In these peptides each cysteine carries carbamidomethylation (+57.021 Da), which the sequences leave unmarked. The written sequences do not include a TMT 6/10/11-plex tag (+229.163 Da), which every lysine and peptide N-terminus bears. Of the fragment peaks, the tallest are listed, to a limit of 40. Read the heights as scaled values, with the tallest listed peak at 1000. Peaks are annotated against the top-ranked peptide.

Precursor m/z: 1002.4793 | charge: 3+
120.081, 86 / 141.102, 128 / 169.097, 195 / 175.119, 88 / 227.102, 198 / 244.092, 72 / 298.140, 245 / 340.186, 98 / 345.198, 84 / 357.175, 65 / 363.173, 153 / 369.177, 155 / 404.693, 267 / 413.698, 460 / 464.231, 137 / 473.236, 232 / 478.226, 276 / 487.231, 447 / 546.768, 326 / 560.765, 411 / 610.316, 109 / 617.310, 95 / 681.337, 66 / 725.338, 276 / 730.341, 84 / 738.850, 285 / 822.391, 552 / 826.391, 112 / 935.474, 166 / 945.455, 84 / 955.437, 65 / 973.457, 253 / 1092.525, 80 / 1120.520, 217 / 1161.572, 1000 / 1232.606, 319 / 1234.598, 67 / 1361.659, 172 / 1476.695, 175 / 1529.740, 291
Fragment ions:
- y1, 175.119
- y7, 822.391
- y8, 935.474
- y10, 1161.572
- y11, 1232.606
- y14, 1529.740
- b1, 345.198
- b3, 610.316
- b4, 725.338
- b4^2, 363.173
- b5, 826.391
- b5^2, 413.698
- b6, 973.457
- b6^2, 487.231
- b7, 1120.520
- b7^2, 560.765
- b8^2, 617.310
- b9, 1361.659
- b9^2, 681.337
- b10, 1476.695
- b10^2, 738.850
- b17^2, 1092.525
- b5-H2O^2, 404.693
- b6-H2O, 955.437
- b6-H2O^2, 478.226
- b10-NH3^2, 730.341
- a6, 945.455
- PA-CO internal, 141.102
- PA internal, 169.097
- PE internal, 227.102
- QD internal, 244.092
- PAE internal, 298.140
- PEL internal, 340.186
- LQD internal, 357.175
- PAEA internal, 369.177
- immonium F, 120.081
Leading candidate: DQHDTFFLQDPAEAPELPANYMAR (99%)
Molecular formula: C131[13C]4H198N33[15N]O42S
Share of listed intensity explained: 91%
Bonds covered: 14 of 23
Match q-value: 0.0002
Observed mass: 3004.416 Da
Order not shown by the fragments: Q2-H3, P11-E13, P15-E16, P18-A23

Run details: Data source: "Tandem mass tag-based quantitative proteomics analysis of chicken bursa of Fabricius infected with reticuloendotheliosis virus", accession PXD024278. Organism: Gallus gallus. Recorded for this sample: strain: specific-pathogen-free chicken; material: bursa of Fabricius; fraction: 5. Digestion enzyme: trypsin. Acquired on Q Exactive Plus with HCD.